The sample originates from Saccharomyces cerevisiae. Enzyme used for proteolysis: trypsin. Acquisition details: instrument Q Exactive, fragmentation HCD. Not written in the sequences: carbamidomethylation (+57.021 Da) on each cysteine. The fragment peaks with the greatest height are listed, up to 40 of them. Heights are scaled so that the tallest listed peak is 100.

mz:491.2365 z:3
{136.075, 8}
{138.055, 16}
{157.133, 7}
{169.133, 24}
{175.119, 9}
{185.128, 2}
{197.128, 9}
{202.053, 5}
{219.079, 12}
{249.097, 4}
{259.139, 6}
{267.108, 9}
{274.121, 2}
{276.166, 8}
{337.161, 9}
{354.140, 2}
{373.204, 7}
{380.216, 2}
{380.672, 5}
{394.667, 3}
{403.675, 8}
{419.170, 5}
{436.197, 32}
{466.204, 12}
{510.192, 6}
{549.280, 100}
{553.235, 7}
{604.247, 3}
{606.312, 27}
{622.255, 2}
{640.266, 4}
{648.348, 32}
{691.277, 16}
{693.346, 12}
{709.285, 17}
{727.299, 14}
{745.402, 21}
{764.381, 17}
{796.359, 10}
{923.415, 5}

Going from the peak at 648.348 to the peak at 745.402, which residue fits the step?
Spacing 97.054 -> proline (P), residue mass 97.053.

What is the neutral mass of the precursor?
Neutral mass = 3 × (m/z − 1.00728) = 1470.688 Da.

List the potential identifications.
1. AQHESSSPVLCTR [99%]

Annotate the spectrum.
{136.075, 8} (?)
{138.055, 16} (?)
{157.133, 7} (?)
{169.133, 24} (PV-CO internal)
{175.119, 9} (y1+)
{185.128, 2} (?)
{197.128, 9} (PV internal)
{202.053, 5} (?)
{219.079, 12} (?)
{249.097, 4} (HE-H2O internal)
{259.139, 6} (y2-NH3+)
{267.108, 9} (HE internal)
{274.121, 2} (LC internal)
{276.166, 8} (y2+)
{337.161, 9} (b3+)
{354.140, 2} (HES internal)
{373.204, 7} (y6++)
{380.216, 2} (?)
{380.672, 5} (?)
{394.667, 3} (?)
{403.675, 8} (b8-H2O++)
{419.170, 5} (y3-NH3+)
{436.197, 32} (y3+)
{466.204, 12} (b4+)
{510.192, 6} (?)
{549.280, 100} (y4+)
{553.235, 7} (b5+)
{604.247, 3} (?)
{606.312, 27} (?)
{622.255, 2} (b6-H2O+)
{640.266, 4} (b6+)
{648.348, 32} (y5+)
{691.277, 16} (?)
{693.346, 12} (?)
{709.285, 17} (b7-H2O+)
{727.299, 14} (b7+)
{745.402, 21} (y6+)
{764.381, 17} (?)
{796.359, 10} (?)
{923.415, 5} (b9+)

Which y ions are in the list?
y1, y2, y3, y4, y5 and y6.

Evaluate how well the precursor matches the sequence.
The theoretical value, m/z 491.2368, yields a relative error of -0.6 ppm.